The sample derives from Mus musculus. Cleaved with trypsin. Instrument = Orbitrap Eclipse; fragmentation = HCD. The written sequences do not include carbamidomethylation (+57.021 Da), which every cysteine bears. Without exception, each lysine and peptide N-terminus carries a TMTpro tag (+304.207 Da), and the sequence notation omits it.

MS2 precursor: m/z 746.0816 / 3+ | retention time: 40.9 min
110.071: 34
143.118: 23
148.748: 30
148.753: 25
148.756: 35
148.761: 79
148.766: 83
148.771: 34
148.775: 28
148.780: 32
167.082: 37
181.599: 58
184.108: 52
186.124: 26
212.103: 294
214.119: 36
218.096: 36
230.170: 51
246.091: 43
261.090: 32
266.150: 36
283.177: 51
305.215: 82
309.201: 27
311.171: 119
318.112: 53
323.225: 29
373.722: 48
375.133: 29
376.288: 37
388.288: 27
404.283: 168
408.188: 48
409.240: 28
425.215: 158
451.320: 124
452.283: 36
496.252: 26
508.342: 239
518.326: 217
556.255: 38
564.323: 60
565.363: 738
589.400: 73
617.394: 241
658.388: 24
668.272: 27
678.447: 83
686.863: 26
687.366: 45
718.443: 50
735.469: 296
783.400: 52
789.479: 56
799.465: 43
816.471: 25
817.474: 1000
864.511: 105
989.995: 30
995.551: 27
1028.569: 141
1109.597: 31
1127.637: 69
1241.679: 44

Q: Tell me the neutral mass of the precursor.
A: Mass (neutral) 2235.223 Da, computed as (m/z − 1.00728) × 3.

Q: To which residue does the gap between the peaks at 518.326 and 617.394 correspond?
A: They sit 99.068 apart, and that matches valine (V) (residue mass 99.068).

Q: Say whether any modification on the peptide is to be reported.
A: No, there is none to report.

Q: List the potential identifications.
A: {"VNVEAPNVNMEGLGGK": "secure"}

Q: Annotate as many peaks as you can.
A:
184.11  int PN-CO
186.12  int NV-CO
212.10  int PN
214.12  int NV
218.10  int NM-CO
246.09  int NM
261.09  int ME
305.22  intact tag
311.17  int PNV
318.11  int MEG
375.13  int NME
376.29  a1+
404.28  b1+
425.22  int PNVN
451.32  y1+
508.34  y2+
518.33  b2+
556.26  int PNVNM
565.36  y3+
589.40  a3+
617.39  b3+
678.45  y4+
718.44  y5-NH3+
735.47  y5+
789.48  a5+
799.47  b5-H2O+
817.47  b5+
864.51  y6+
995.55  y7+
1028.57  b7+
1109.60  y8+
1127.64  b8+
1241.68  b9+

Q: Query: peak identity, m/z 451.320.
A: That peak, m/z 451.320, is y1+: the last residue (K), charge 1+.